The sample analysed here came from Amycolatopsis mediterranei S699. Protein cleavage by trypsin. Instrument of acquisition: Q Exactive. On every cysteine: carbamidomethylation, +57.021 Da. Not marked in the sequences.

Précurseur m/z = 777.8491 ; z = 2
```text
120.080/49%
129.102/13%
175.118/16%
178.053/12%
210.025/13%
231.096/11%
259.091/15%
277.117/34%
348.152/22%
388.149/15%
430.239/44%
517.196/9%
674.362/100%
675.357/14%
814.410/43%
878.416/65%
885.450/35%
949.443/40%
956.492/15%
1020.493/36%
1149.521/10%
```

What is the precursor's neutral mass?
1553.684 Da. Working: subtract the proton mass 1.00728 from the m/z, then multiply by 2.

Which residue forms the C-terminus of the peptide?
Arginine [R].

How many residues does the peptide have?
14 residues in total.

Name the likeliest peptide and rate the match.
EEFEAAGM[Oxidation]PFPSAR
Assignment confidence: confident

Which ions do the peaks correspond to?
120.080 F immonium, 175.118 y1, 231.096 a2, 259.091 b2, 277.117 EF internal, 348.152 FEA internal, 388.149 b3-H2O, 430.239 y4, 517.196 b4-H2O, 674.362 y6, 878.416 y8, 885.450 y9-CH4SO, 949.443 y9, 956.492 y10-CH4SO, 1020.493 y10, 1149.521 y11

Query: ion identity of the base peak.
The peak at m/z 674.362 is assigned to y6, which represents the last 6 residues (PFPSAR), charge 1+.